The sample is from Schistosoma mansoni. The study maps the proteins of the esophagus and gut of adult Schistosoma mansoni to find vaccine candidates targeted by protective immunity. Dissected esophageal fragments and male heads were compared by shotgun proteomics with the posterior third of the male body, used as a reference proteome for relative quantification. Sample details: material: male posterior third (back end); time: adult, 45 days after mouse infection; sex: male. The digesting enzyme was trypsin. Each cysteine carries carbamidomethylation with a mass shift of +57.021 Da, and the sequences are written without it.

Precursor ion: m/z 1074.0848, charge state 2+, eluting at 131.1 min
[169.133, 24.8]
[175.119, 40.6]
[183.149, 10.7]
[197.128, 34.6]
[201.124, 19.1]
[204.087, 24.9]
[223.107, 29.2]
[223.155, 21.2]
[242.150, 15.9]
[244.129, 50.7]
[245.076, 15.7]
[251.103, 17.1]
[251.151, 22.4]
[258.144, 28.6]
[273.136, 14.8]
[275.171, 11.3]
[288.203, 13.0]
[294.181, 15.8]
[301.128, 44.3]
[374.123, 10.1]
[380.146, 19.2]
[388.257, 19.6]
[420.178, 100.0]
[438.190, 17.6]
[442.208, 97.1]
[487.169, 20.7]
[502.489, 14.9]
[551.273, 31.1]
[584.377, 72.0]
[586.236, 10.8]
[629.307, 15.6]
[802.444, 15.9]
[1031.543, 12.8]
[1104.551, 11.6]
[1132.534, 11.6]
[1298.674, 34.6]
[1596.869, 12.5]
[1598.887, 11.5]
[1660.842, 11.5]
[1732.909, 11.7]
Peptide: HYHLPVEDLTSASLPVIQK [probable]
Modifications: none
Calculated monoisotopic mass: 2146.1423 Da
Precursor mass error: +6.0 ppm
Explained intensity: 37%
Backbone bonds with an ion: 8 of 18
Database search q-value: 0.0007
Stretches of unproven order: H1-Y2, P5-L9, T10-L14, Q18-K19
Annotation: y2-17 at 258.14; a2 at 273.14; y2 at 275.17; b2 at 301.13; y3 at 388.26; b3-18 at 420.18; b3 at 438.19; b4 at 551.27; y5 at 584.38; b9 at 1104.55; y15 at 1596.87; b15 at 1660.84